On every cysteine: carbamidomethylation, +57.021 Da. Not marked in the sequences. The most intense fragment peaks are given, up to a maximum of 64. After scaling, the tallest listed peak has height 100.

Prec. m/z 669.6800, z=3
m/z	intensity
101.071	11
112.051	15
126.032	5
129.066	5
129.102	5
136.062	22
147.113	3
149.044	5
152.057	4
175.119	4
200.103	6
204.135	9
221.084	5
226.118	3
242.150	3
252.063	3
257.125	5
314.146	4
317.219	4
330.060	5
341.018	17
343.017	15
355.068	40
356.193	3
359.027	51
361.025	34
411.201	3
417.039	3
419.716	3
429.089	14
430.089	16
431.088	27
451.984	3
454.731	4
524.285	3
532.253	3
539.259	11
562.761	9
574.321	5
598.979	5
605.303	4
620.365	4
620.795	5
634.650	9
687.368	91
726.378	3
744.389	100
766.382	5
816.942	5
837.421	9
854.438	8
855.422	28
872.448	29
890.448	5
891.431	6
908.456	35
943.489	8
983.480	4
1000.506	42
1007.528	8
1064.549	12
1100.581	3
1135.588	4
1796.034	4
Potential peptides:
1. GAIGPQGAQGAVGAQGP[+15.9949]P[+15.9949]GSIGK, fair, 75%
Peak identities:
y8 744.389
y7 687.368
y11 1000.506
b11 908.456
y9 872.448
y9-NH3 855.422
b13 1064.549
a2 101.071
int PQGAQG 539.259
y2 204.135
b10 837.421
y9-H2O 854.438
b12 1007.528
y10 943.489
b11-NH3 891.431
int AQ 200.103
int QGA 257.125
y6 574.321
b2 129.066
y1-H2O 129.102
b11-H2O 890.448
b14 1135.588
int GAQG 314.146
y11-NH3 983.480
y3 317.219
int PQ 226.118
int QGAV 356.193
b6 524.285
b3 242.150
y8-H2O 726.378
y1 147.113

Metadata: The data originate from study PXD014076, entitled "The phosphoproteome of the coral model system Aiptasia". Sample from Exaiptasia diaphana. Experimental condition: material: whole anemones; extract: TiO2 phosphopeptide enrichment after high pH fractionation. Proteolysis was carried out with trypsin. Charge deconvolution was applied to those fragments whose charge was readable.